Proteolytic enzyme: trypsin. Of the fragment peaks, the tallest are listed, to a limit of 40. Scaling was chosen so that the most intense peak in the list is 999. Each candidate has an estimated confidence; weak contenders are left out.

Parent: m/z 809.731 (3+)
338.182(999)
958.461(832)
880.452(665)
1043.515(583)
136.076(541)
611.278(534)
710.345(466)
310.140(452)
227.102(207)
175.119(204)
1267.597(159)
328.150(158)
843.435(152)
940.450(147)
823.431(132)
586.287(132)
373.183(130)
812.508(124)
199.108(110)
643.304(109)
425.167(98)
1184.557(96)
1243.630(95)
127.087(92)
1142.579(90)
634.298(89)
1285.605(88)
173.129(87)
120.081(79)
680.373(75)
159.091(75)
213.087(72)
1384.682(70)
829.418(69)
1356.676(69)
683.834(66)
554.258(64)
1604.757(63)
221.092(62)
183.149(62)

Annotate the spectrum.
175.12,y_1
338.18,y_2
554.26,y_4
611.28,y_5
710.35,y_6
823.43,y_7
880.45,y_8
1043.52,y_9
1142.58,y_10
1243.63,y_11
373.18,b_3
680.37,b_6
843.44,b_7
958.46,b_8
1184.56,b_10
1285.61,b_11
643.30,b_11²⁺
1384.68,b_12
1604.76,b_14
940.45,b_8-H2O
1267.60,b_11-H2O
634.30,b_11-H2O²⁺
683.83,b_12-H2O²⁺
1356.68,a_12
199.11,internal-PE-CO
213.09,internal-DP
221.09,internal-YG
227.10,internal-PE
310.14,internal-PET-H2O
328.15,internal-PET
586.29,internal-PPLYD
136.08,imm. Y

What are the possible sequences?
ESRPPLYDPETVYGIVGTDYR (confidence 0.99)

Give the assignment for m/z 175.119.
The peak at m/z 175.119 is the ion y_1, which here means the last residue (R), charge 1+.

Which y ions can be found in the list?
y1, y2, y4, y5, y6, y7, y8, y9, y10 and y11.

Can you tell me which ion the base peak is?
m/z 338.182: y_2, the last 2 residues (YR), charge 1+.